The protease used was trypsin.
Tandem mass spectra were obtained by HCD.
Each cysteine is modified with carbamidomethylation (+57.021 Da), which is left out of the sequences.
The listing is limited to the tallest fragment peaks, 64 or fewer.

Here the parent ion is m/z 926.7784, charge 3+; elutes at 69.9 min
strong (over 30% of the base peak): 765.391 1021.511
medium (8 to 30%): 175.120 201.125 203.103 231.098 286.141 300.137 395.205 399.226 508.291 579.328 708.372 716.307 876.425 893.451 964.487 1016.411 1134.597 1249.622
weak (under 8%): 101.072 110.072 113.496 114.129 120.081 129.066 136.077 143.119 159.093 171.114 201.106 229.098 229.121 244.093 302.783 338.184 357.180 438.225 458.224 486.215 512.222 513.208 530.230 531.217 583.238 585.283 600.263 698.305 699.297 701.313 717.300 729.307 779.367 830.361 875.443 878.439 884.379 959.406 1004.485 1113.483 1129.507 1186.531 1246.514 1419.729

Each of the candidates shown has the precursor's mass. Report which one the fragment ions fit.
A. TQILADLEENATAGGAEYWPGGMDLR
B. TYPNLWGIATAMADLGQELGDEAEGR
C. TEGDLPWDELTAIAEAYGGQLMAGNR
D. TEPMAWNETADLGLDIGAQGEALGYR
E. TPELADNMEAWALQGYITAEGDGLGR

Option D, TEPMAWNETADLGLDIGAQGEALGYR.

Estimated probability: 99%
Peak labels: 101.072 [imm(Q)], 129.066 [int(GA)], 136.077 [imm(Y)], 143.119 [int(LG-CO)], 159.093 [imm(W)], 171.114 [int(LG)], 175.120 [y1], 201.125 [int(DL-CO)], 203.103 [a2], 229.121 [int(DL)], 231.098 [b2], 244.093 [int(NE)], 286.141 [int(DLG)], 300.137 [int(PMA)], 338.184 [y2], 357.180 [int(ADLG)], 395.205 [y3], 399.226 [int(DLGL)], 438.225 [y8-H2O 2+], 508.291 [y4], 512.222 [b5-H2O], 530.230 [b5], 579.328 [y5], 600.263 [int(PMAWN)], 698.305 [b6-H2O], 708.372 [y6], 716.307 [b6], 729.307 [int(PMAWNE)], 765.391 [y7], 830.361 [b7], 875.443 [y8-H2O], 876.425 [y8-NH3], 893.451 [y8], 959.406 [b8], 964.487 [y9], 1004.485 [y10-NH3], 1021.511 [y10], 1134.597 [y11], 1246.514 [b11], 1249.622 [y12], 1419.729 [y14]